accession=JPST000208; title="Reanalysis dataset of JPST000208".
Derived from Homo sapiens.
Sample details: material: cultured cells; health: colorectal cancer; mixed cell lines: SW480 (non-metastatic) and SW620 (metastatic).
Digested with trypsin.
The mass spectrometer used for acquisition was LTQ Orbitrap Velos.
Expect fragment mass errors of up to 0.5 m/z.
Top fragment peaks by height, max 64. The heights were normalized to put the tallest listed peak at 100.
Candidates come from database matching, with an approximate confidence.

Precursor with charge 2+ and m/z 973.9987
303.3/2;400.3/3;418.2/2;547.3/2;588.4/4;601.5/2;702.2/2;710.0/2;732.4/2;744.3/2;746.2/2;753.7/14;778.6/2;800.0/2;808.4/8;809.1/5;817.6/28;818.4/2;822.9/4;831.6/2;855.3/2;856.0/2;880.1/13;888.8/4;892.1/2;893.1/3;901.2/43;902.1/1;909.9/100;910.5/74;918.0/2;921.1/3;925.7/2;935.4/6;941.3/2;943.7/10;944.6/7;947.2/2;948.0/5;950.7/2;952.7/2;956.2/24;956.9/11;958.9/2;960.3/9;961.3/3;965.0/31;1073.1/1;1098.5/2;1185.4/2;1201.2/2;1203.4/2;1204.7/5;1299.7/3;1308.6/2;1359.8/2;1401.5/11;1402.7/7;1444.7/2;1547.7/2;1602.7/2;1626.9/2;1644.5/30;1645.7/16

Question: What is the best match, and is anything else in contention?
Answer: ALEHHRSEIQAEQDRK
Reliability: very high

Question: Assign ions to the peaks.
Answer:
ion	m/z
b15++	901.2
parent-H2O++	965.0
b14	1644.5
y13++	817.6
b14 13C	1645.7
b12	1401.5
b8	960.3
y13-H2O++	808.4
b14++	822.9
b8 13C	961.3
y3-H2O	400.3
b6	744.3
y3	418.2
y10-H2O	1185.4
y6	746.2

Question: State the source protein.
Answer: MICOS complex subunit MIC60 (IMMT, Q16891), residues 452 to 467.